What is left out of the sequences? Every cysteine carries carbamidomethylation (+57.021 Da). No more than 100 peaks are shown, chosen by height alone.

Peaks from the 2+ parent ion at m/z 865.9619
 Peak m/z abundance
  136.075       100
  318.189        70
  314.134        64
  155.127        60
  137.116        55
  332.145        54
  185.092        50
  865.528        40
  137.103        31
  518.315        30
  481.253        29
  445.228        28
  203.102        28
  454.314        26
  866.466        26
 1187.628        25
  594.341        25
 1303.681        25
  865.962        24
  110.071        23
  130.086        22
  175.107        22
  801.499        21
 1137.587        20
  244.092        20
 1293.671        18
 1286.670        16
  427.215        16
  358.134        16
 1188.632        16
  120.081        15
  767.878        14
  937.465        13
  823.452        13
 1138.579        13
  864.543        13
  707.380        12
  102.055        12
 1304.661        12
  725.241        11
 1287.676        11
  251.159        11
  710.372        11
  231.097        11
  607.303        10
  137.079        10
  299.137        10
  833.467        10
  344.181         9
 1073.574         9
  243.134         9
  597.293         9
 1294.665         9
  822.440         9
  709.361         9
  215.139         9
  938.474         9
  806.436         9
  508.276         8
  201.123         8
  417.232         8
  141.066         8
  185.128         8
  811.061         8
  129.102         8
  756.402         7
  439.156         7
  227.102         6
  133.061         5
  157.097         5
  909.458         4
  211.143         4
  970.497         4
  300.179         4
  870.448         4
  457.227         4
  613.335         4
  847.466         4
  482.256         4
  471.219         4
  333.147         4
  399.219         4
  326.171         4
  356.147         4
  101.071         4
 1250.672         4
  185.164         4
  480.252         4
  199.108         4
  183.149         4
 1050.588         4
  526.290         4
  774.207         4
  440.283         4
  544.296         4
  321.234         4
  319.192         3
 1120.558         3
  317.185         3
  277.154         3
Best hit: TTELVNK[+8.0142]DLDIYYK[+8.0142]
Confidence: 99%
Chemical formula: C66[13C]12H123N13[15N]4O26; Explained intensity: 60%; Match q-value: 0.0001; From protein: DNA repair protein RAD50 (RAD50, Q92878); Position in protein: 1113-1126; Taxon: Homo sapiens; Measured neutral mass: 1729.909 Da
Peak identities:
- immonium Y, 136.075
- y2, 318.189
- b3-H2O, 314.134
- y1, 155.127
- y1-H2O, 137.116
- b3, 332.145
- b2-H2O, 185.092
- y3, 481.253
- b4, 445.228
- b2, 203.102
- precursor²⁺ iso1, 866.466
- y9, 1187.628
- y4, 594.341
- precursor²⁺, 865.962
- a2, 175.107
- b10, 1137.587
- b4-H2O, 427.215
- y9 iso1, 1188.632
- y7, 937.465
- immonium E, 102.055
- internal NK[+8.0142], 251.159
- internal TE, 231.097
- immonium Y iso1, 137.079
- internal TEL, 344.181
- y8, 1073.574
- internal EL, 243.134
- y6, 822.440
- y5, 709.361
- internal EL-CO, 215.139
- y7 iso1, 938.474
- y13-H2O²⁺, 806.436
- a4, 417.232
- y12-NH3²⁺, 756.402
- y2-H2O, 300.179
- internal DLDI, 457.227
- y3 iso1, 482.256
- b3 iso1, 333.147
- internal TEL-H2O, 326.171
- b11, 1250.672
- internal K[+8.0142]DLD, 480.252
- b5-H2O, 526.290
- b5, 544.296
- y2 iso1, 319.192
- b10-NH3, 1120.558
- internal IY, 277.154

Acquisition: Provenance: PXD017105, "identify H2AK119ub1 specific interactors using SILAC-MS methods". The sample comes from Homo sapiens. Protein cleavage by trypsin. The peptide ions were fragmented by HCD; the mass spectrometer was Q Exactive.